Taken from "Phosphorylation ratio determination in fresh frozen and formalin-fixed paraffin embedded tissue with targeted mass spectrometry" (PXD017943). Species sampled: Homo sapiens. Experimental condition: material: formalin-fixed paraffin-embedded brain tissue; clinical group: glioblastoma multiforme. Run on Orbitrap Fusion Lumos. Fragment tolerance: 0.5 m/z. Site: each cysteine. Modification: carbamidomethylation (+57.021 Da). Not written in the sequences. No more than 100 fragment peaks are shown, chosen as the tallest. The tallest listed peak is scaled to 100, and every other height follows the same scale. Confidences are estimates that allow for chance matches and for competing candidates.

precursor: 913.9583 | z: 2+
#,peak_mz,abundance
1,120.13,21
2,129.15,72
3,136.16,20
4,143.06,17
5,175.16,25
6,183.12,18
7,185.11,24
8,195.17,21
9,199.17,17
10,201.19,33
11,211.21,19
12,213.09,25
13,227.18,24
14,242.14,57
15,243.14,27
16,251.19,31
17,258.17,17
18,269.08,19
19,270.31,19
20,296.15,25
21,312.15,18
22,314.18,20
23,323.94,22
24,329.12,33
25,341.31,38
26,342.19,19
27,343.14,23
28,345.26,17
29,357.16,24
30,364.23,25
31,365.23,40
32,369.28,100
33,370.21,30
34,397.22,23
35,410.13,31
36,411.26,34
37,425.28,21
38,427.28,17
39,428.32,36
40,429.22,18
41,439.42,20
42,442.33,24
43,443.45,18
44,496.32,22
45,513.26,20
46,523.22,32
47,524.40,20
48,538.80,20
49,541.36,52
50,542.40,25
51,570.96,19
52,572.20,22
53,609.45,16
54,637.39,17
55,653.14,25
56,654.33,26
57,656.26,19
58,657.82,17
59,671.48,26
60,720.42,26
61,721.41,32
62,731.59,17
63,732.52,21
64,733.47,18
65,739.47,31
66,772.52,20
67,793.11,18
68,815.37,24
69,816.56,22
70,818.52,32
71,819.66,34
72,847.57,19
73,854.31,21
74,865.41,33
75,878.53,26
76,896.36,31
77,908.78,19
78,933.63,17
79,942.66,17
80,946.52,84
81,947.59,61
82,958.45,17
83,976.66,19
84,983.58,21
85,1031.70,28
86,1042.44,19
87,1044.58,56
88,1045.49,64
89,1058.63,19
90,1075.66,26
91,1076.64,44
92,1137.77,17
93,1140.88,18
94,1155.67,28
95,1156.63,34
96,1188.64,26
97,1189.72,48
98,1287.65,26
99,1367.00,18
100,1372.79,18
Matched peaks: 175.16 y1, 369.28 y3, 721.41 y6, 818.52 y7, 1044.58 y9, 201.19 b2, 314.18 b3, 442.33 b4, 541.36 b5, 720.42 y7-H3PO4, 946.52 y9-H3PO4, 1075.66 y10-H3PO4, 1188.64 y11-H3PO4, 183.12 b2-H2O, 637.39 b6-NH3, 425.28 b4-NH3 or y8-H3PO4++, 865.41 parent-H3PO4++, 370.21 y3 13C, 542.40 b5 13C
Top candidate: LSLQVIEPEPGQS(+79.97)PPR
Posterior probability: 0.99
Modified residues: phosphorylation on S13; Molecular formula: C77H128N21O28P; Calculated monoisotopic mass: 1825.8975 Da; Mass error: +2.5 ppm; Share of listed intensity explained: 25%; From protein: Phospholipid phosphatase-related protein type 4 (PLPPR4, Q7Z2D5); Protein positions: 460-475; Measured neutral mass: 1825.902 Da; Residues whose order the peaks leave open: L1-S2, I6-E7, P8-E9, G11-S13